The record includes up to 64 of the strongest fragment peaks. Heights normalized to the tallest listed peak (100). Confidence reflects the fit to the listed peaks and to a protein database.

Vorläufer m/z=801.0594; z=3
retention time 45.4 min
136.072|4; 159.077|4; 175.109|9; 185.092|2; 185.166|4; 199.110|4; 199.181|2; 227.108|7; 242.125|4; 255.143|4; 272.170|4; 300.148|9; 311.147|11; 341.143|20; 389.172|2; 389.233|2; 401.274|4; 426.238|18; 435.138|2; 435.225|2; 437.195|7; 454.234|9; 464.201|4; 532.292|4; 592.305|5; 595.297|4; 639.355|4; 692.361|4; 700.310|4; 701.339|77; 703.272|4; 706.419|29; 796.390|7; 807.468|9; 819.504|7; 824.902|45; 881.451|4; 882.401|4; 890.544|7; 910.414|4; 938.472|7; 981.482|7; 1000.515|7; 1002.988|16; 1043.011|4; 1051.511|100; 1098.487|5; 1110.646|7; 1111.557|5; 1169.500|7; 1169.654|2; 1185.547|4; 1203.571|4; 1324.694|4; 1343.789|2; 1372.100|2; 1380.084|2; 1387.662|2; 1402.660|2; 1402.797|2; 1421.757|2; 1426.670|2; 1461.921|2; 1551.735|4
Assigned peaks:
a2+	159.077
a3+	272.170
b3+	300.148
PEN internal	341.143
IPEN internal	454.234
y4+	464.201
y5+	592.305
y19+++	701.339
y15++	824.902
y16++	881.451
y17++	938.472
y18++	1002.988
y19-NH3++	1043.011
y19++	1051.511
y10+	1169.500
y14+	1551.735
Peptide: DAIPENLPPLTADFAEDKDVCK 0.90
Elemental formula: C105H165N25O37S; Calculated monoisotopic mass: 2400.1519 Da; Protein match: Albumin (ALB, P02769); Protein positions: 319-340

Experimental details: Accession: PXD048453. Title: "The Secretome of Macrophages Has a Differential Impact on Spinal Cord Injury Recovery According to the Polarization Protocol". Organism(s): Mus musculus. Conditions of this sample: strain: C57BL/6; material: secretome (conditioned medium) of spleen-derived macrophages; medium: RPMI with 1% penicillin-streptomycin (serum-free, 12 h conditioning). Enzyme used for proteolysis: trypsin. Mass spectrometer used: TripleTOF 6600.